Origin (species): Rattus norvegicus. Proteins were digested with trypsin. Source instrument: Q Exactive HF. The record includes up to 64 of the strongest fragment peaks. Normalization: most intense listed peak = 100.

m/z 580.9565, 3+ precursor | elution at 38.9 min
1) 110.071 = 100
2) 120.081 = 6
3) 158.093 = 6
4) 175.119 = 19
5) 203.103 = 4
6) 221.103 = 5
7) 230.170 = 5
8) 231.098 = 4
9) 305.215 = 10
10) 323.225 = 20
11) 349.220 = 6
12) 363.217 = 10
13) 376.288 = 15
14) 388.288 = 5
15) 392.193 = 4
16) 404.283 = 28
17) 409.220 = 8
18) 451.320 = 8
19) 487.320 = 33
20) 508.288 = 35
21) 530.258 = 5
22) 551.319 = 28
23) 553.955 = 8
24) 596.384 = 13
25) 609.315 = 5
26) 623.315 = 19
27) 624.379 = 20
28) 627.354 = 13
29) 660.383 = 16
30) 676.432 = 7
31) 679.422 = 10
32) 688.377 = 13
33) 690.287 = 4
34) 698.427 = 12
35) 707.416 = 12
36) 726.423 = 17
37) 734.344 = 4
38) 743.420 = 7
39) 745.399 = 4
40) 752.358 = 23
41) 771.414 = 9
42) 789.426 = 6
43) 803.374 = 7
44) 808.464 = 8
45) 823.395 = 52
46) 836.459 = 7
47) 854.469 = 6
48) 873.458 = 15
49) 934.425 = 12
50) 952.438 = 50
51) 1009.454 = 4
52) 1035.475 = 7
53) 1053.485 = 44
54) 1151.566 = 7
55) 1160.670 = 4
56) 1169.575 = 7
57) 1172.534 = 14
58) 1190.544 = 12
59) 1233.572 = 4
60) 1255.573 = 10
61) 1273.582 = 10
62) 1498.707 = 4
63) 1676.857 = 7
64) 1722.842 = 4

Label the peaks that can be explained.
175.119: y1; 409.220: y3; 508.288: y4; 623.315: y5; 752.358: y6; 823.395: y7; 952.438: y8; 1053.485: y9; 1190.544: y10; 404.283: b1; 551.319: b2; 688.377: b3; 789.426: b4; 1233.572: b8; 158.093: y1-NH3; 392.193: y3-NH3; 734.344: y6-H2O; 934.425: y8-H2O; 1035.475: y9-H2O; 1172.534: y10-H2O; 1273.582: y11-CH4SO; 487.320: b2-CH4SO; 624.379: b3-CH4SO; 771.414: b4-H2O; 854.469: b5-CH4SO; 1169.575: b8-CH4SO; 376.288: a1; 660.383: a3; 203.103: int TE-CO; 231.098: int TE; 110.071: immonium H; 120.081: immonium F; 305.215: whole tag

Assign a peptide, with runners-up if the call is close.
#1 [+304.2071]-VM[+15.9949]HTEAEDVSFR: 99%